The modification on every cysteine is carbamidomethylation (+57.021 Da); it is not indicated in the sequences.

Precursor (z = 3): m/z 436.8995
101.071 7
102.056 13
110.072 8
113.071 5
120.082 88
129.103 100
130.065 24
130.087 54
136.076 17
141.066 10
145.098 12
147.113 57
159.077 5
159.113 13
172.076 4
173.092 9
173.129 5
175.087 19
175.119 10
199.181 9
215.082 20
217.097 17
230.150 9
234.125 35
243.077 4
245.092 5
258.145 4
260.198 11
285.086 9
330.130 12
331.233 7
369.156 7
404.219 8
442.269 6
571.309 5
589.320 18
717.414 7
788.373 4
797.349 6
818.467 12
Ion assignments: {"y1 +K": 147.113, "y2 +I": 260.198, "y3 +A": 331.233, "y5 +EE": 589.320, "y6 +K": 717.414, "y7 +T": 818.467, "y1-H2O": 129.103, "y1-NH3": 130.087, "y4-H2O": 442.269, "y5-H2O": 571.309, "b2-NH3": 245.092, "a2": 234.125, "internal GT-H2O": 141.066, "internal TA-CO": 145.098, "internal GT": 159.077, "internal TA": 173.092, "internal TK": 230.150, "internal KE": 258.145, "internal EEA": 330.130, "Imm-E": 102.056, "Imm-F": 120.082}
Leading candidate: NFGTATKEEAIK
How sure: 0.99
Modified residues: none; Theoretical neutral mass: 1307.6721 Da; Precursor mass error: +3.5 ppm; Intensity explained: 71%; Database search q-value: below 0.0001; Protein match: ABC transporter, solute-binding protein (FUT82_12855, A0A0B7H1U7)

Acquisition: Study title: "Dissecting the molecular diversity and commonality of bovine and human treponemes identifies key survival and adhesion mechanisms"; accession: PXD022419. Sample conditions: material: cell pellet. For digestion, trypsin was used. Instrument used: Q Exactive.